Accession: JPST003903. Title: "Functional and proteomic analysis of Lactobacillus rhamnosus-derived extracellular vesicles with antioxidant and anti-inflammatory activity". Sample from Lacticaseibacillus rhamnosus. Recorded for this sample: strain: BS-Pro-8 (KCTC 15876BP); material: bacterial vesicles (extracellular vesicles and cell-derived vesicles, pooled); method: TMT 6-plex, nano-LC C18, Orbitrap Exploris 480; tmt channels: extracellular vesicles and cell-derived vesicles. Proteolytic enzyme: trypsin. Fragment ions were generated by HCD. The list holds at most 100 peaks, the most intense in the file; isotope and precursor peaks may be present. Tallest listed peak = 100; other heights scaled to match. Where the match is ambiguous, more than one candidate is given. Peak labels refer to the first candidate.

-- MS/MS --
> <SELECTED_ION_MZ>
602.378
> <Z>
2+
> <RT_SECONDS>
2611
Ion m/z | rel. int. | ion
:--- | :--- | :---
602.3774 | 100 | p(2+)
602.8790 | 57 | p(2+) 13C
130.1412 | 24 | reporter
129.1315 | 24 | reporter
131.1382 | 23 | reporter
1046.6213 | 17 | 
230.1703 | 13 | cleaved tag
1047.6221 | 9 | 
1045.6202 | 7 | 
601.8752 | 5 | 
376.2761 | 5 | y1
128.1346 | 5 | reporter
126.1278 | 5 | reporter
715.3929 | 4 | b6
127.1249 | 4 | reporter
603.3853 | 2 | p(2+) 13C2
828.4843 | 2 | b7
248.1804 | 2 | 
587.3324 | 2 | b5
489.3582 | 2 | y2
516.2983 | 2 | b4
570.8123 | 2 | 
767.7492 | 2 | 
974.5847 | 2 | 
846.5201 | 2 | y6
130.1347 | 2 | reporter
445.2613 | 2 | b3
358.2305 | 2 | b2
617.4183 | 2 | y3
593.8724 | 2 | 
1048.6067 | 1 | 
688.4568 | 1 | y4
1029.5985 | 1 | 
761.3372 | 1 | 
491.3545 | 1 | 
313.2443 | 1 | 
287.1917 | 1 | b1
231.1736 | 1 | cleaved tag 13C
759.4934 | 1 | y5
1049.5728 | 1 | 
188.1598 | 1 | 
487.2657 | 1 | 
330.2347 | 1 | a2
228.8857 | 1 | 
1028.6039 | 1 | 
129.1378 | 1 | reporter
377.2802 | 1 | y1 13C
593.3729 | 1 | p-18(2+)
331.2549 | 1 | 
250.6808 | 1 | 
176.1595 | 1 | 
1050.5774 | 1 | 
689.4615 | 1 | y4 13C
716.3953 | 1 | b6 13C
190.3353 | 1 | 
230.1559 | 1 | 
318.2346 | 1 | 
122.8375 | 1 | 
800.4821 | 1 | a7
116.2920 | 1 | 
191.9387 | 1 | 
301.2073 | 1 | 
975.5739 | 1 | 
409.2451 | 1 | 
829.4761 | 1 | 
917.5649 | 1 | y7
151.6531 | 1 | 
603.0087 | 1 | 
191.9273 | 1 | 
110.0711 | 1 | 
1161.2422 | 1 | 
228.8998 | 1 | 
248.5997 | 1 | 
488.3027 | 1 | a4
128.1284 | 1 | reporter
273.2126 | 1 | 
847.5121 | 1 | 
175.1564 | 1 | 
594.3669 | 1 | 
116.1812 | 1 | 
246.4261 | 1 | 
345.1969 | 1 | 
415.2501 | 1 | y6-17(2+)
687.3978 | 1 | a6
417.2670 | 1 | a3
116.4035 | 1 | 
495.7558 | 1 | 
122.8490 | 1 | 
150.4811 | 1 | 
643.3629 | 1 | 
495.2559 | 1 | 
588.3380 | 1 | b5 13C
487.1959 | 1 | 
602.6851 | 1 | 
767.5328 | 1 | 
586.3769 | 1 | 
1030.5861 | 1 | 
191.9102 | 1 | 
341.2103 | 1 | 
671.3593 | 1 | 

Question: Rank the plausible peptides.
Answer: {"[+229.1629]-GASAAQIK[+229.1629]": "99%"}

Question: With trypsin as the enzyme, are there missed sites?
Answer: No missed sites.

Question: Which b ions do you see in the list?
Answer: b1, b2, b3, b4, b5, b6 and b7.